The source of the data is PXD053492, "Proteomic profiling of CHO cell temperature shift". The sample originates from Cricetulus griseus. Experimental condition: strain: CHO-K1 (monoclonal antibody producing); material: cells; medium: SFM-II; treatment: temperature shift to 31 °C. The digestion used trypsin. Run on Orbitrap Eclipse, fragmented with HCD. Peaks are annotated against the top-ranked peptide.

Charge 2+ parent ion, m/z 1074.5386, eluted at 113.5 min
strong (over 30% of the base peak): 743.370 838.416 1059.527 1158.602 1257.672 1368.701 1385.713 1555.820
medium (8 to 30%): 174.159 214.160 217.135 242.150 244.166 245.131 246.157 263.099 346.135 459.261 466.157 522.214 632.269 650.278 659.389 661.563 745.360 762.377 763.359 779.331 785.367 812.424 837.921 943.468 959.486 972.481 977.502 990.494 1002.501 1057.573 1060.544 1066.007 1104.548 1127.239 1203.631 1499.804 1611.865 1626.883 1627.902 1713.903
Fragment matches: internal IQ = 242.150; y2 = 244.166; b2 = 263.099; b3-H2O = 346.135; y4 = 459.261; b5 = 522.214; b7-H2O = 632.269; b7 = 650.278; b8-H2O = 745.360; b8 = 763.359; b10-H2O = 972.481; b10 = 990.494; y9 = 1002.501; y10 = 1059.527; y11 = 1158.602; y12 = 1257.672; y13-NH3 = 1368.701; y13 = 1385.713; y15 = 1555.820; y16 = 1626.883; y17 = 1713.903
Proposed peptide: N(+0.98)FTASAGIQVVGDDLTVTNPK
Est. probability: 98%
Error: -5.6 ppm
Explained intensity: 54%
Bonds covered: 12 of 20
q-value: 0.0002
Observed mass: 2147.063 Da
Order taken from the database: N1-F2, T3-A4, D13-V17, T18-N19, P20-K21